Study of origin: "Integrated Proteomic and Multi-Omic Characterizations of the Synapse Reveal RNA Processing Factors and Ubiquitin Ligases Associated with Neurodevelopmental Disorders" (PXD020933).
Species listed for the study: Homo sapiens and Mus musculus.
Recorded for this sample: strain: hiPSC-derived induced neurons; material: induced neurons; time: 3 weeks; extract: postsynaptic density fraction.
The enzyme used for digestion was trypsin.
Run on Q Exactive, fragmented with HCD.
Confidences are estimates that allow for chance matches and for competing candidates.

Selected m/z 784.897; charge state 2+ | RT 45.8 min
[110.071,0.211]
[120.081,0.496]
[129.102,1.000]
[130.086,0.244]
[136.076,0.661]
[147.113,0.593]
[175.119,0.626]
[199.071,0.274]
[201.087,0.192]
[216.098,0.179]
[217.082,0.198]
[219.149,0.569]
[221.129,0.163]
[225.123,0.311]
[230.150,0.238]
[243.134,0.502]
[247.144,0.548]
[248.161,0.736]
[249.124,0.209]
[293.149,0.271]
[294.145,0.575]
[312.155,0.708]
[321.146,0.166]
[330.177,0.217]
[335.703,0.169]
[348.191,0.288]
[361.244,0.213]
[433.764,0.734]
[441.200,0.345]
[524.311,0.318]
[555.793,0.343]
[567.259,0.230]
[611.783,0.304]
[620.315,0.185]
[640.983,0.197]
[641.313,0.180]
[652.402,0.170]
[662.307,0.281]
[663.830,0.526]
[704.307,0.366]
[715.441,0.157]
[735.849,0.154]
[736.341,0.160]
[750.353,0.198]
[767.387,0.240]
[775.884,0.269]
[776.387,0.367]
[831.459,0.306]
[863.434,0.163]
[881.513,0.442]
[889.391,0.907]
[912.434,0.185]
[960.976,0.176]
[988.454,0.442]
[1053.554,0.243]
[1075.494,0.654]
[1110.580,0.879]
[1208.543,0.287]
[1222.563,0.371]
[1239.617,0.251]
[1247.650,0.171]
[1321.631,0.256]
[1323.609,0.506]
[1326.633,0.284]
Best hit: (fo)-ITSEGGDGATKYITK, moderate; IT(fo)SEGGDGATKYITK, very weak
Peak assignments (top candidate):
129.102,y1-H2O
1110.580,y11
248.161,y2
312.155,b3-H2O
136.076,Y immonium
147.113,y1
663.830,y13²⁺
243.134,b2
881.513,y8
776.387,parent-NH3²⁺
441.200,b4-H2O
555.793,y11²⁺
524.311,y4
225.123,b2-H2O
1208.543,b12
199.071,SE-H2O internal
775.884,parent-H2O²⁺
1321.631,b13
1239.617,y12
130.086,y1-NH3
1053.554,y10
230.150,y2-H2O
361.244,y3
217.082,SE internal
620.315,y12²⁺
652.402,y5